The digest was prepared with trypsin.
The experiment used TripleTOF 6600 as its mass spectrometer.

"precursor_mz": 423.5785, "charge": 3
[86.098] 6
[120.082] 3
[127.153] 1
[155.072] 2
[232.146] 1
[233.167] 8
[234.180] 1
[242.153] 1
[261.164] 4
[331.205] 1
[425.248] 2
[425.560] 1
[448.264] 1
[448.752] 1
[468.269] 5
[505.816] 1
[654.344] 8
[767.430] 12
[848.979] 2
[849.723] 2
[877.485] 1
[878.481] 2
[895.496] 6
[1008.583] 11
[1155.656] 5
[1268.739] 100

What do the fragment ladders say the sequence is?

Precursor (3+) at m/z 423.5785: neutral mass 1267.714 Da.

y fragments, read from the C-terminus, starting with one water and one proton (19.018):
y2 232.146: +213.128 = possibly G + R, or N + V
y3 331.205: +99.059 = V
y4 468.269: +137.064 = H
y5 654.344: +186.075 = W
y6 767.430: +113.086 = L/I
y7 895.496: +128.066 = Q
y8 1008.583: +113.087 = L/I
y9 1155.656: +147.073 = F
Spacing between the final y ion and MH+: 113.06 = L/I

Together the steps give LFLQLWHV(213.128 Da), with each open stretch written as its mass. Each L may be isoleucine.

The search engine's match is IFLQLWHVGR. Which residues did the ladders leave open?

213.128 = GR (calculated 213.123)
Whole peptide: calculated 1267.719 Da, measured 1267.714.

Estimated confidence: 0.99
Annotation:
232.146,y2 +GR
331.205,y3 +V
468.269,y4 +H
654.344,y5 +W
767.430,y6 +L
895.496,y7 +Q
1008.583,y8 +L
1155.656,y9 +F
261.164,b2 +IF
878.481,y7-NH3
233.167,a2
1268.739,p
86.098,Imm-L/I
120.082,Imm-F